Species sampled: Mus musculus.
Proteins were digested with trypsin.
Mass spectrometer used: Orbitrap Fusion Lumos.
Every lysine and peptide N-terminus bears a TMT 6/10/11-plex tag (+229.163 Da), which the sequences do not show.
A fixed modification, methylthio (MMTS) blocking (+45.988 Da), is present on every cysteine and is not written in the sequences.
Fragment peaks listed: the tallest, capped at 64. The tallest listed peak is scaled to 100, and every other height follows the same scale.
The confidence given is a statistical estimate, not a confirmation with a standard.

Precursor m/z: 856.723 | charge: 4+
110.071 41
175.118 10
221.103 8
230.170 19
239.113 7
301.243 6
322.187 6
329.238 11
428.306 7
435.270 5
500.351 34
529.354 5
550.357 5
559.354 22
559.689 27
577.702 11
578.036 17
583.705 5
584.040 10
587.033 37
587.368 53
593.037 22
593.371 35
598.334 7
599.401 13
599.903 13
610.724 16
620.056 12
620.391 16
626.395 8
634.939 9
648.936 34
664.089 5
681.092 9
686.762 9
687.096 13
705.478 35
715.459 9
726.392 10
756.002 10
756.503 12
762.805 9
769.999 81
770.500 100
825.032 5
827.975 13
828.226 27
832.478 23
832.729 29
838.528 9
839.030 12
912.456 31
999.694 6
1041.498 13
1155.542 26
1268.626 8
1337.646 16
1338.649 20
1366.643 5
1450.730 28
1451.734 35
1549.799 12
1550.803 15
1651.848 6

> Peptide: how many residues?
It contains 25 residues.

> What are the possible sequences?
VVTLKPTVLEHTVIS(ph)LNEGEQYLFR - 99%

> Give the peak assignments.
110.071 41 imm(H)
175.118 10 y1
221.103 8 internal HT-H2O
230.170 19 cleaved tag
239.113 7 internal HT
301.243 6 a1
322.187 6 y2
329.238 11 b1
428.306 7 b2
435.270 5 y3
500.351 34 b5 2+
529.354 5 b3
550.357 5 ?
559.354 22 b11 3+
559.689 27 b11 3+ iso1
577.702 11 ?
578.036 17 ?
583.705 5 ?
584.040 10 ?
587.033 37 ?
587.368 53 ?
593.037 22 b12 3+
593.371 35 b12 3+ iso1
598.334 7 y4
599.401 13 b7 2+
599.903 13 b7 2+ iso1
610.724 16 ?
620.056 12 ?
620.391 16 ?
626.395 8 ?
634.939 9 ?
648.936 34 b8 2+
664.089 5 ?
681.092 9 ?
686.762 9 ?
687.096 13 ?
705.478 35 b9 2+
715.459 9 ?
726.392 10 y5
756.002 10 ?
756.503 12 ?
762.805 9 ?
769.999 81 b10 2+
770.500 100 b10 2+ iso1
825.032 5 ?
827.975 13 ?
828.226 27 ?
832.478 23 ?
832.729 29 ?
838.528 9 b11 2+
839.030 12 b11 2+ iso1
912.456 31 y7
999.694 6 b5
1041.498 13 y8
1155.542 26 y9
1268.626 8 y10
1337.646 16 y11-H3PO4
1338.649 20 y11-H3PO4 iso1
1366.643 5 ?
1450.730 28 y12-H3PO4
1451.734 35 y12-H3PO4 iso1
1549.799 12 y13-H3PO4
1550.803 15 y13-H3PO4 iso1
1651.848 6 ?

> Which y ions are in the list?
y1, y2, y3, y4, y5, y7, y8, y9 and y10.

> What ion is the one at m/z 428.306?
m/z 428.306 is due to b2, that is, the first 2 residues (VV), charge 1+.